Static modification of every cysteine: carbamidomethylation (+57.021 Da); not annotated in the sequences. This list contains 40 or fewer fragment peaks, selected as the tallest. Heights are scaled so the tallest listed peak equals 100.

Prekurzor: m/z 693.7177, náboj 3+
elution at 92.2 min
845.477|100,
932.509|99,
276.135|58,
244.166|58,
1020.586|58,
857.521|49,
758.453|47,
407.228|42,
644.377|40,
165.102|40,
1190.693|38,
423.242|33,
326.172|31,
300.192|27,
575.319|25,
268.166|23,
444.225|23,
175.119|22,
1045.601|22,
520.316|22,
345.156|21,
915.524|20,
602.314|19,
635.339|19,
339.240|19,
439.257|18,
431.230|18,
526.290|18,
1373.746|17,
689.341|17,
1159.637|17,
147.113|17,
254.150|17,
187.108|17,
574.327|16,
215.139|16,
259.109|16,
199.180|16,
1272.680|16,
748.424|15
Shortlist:
#1 FQSVIITSGTLSPLDIYPK: 99%
Elemental formula: C97H155N21O29 | Backbone bonds with an ion: 11 of 18 | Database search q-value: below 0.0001 | Source protein: General transcription and DNA repair factor IIH helicase subunit XPD (ERCC2, P18074) | Protein positions: 451-469 | Order taken from the database: F1-Q2, S3-I5, I6-T10
Fragment annotation: 147.113 y(1); 187.108 SV internal; 215.139 IT internal; 244.166 y(2); 259.109 b(2)-NH3; 276.135 b(2); 300.192 SVI internal; 326.172 PLD internal; 345.156 b(3)-H2O; 407.228 y(3); 423.242 y(7)(2+); 439.257 PLDI internal; 444.225 b(4)-H2O; 520.316 y(4); 575.319 b(5); 635.339 y(5); 748.424 y(6); 845.477 y(7); 932.509 y(8); 1045.601 y(9); 1272.680 y(12)-H2O

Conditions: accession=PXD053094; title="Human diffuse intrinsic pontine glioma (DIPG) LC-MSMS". The sample was obtained from Homo sapiens. Conditions of this sample: material: anti-Flag immunoprecipitate from whole-cell lysate; extract: Flag affinity pull-down, SDS-PAGE gel bands. Enzyme used for proteolysis: trypsin. The fragmentation method was HCD, and the measurements were made on Q Exactive HF.